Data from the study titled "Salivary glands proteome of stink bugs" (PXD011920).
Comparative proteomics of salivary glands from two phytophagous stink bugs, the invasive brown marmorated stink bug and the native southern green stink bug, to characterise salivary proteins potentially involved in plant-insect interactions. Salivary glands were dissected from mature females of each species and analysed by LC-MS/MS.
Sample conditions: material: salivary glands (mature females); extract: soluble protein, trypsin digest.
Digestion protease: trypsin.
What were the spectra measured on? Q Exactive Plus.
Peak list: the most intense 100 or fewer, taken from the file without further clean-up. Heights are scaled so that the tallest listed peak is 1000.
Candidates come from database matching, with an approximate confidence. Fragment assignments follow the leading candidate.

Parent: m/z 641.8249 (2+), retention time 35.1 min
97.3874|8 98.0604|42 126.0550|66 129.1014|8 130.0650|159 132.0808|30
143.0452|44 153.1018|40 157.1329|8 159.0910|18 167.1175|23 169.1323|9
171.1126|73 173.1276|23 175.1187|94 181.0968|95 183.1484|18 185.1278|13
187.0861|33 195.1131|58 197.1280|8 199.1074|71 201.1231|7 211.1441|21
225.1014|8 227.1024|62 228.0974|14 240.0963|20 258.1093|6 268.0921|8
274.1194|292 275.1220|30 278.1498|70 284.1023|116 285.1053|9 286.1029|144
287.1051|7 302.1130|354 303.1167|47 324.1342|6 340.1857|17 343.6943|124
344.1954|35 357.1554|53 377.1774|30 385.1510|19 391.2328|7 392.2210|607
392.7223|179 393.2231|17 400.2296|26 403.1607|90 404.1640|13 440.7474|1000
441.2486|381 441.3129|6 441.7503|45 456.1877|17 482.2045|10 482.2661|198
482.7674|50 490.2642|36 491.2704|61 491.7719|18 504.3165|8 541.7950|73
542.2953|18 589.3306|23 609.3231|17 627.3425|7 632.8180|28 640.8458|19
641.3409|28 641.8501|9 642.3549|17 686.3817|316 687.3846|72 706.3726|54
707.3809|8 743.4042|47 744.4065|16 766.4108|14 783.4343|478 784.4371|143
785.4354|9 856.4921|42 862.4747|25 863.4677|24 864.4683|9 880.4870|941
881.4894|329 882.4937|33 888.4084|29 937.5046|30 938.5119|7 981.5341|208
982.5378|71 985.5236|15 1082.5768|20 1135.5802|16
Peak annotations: y1 175.12, y3 377.18, y4 490.26, y5 589.33, y6 686.38, y6++ 343.69, y7 783.43, y7++ 392.22, y8 880.49, y8++ 440.75, y9 981.53, y9++ 491.27, b2 302.11, b3 403.16, y7-NH3 766.41, y8-H2O 862.47, y8-NH3 863.47, y9-H2O++ 482.27, b2-H2O 284.10, b3-H2O 385.15, b4-H2O 482.20, a2 274.12, precursor-H2O++ 632.82, internal-PP-CO 167.12, internal-PV-CO 169.13, internal-TP-CO 171.11, internal-IS-CO 173.13, internal-TP-H2O 181.10, internal-PP 195.11, internal-PV 197.13, internal-TP 199.11, internal-IS 201.12, internal-PPPV 391.23, internal-PPPVI 504.32, internal-PPVISD 609.32, immonium W 159.09, a2 M+1 275.12, b2-H2O M+1 285.11, b2 M+1 303.12, y6++ M+1 344.20, y7++ M+1 392.72, y7++ M+2 393.22, b3 M+1 404.16, y8++ M+1 441.25, y8++ M+2 441.75, y9-H2O++ M+1 482.77, y9++ M+1 491.77, y6 M+1 687.38, y7 M+1 784.44, y7 M+2 785.44, y8-NH3 M+1 864.47, y8 M+1 881.49, y8 M+2 882.49, y9 M+1 982.54
Hits:
- DWTPPPVISDR (99%)
Molecular formula: C58H87N15O18
Calculated mass: 1281.6354 Da
Mass error: -0.1 ppm
Bonds covered: 8 of 10
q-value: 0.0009
Order not shown by the fragments: D1-W2, S9-D10